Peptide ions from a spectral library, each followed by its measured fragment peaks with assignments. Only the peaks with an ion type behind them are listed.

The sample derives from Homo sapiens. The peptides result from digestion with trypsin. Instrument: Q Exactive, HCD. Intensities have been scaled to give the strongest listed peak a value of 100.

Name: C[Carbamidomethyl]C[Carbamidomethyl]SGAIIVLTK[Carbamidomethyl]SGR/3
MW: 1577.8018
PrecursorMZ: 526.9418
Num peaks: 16
133.043 41 a_1+
175.119 82 y_1+
216.098 39 internal-SGA
242.150 19 internal-GAI
319.172 23 y_3+
321.068 17 b_2+
329.182 21 internal-SGAI
359.714 20 y_6++
504.290 31 y_4+
536.160 25 b_5+
605.336 94 y_5+
649.242 41 b_6+
718.421 100 y_6+
762.328 19 b_7+
817.489 78 y_7+
930.572 33 y_8+
Confidence in the match: 90%

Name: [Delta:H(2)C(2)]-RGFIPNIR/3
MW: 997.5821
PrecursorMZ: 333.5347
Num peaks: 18
112.087 3 immonium R-NH3
120.081 26 immonium F
158.093 5 y_1-NH3+
175.119 26 y_1+
183.125 5 b_1+
212.103 17 internal-PN
240.146 10 b_2+
241.639 4 y_4-NH3++
250.153 34 y_4++
271.176 5 y_2-NH3+
288.203 12 y_2+
325.186 5 internal-IPN
359.219 86 a_3+
385.217 8 y_3-NH3+
387.214 100 b_3+
402.247 31 y_3+
482.272 12 y_4-NH3+
499.298 96 y_4+
Confidence in the match: 85%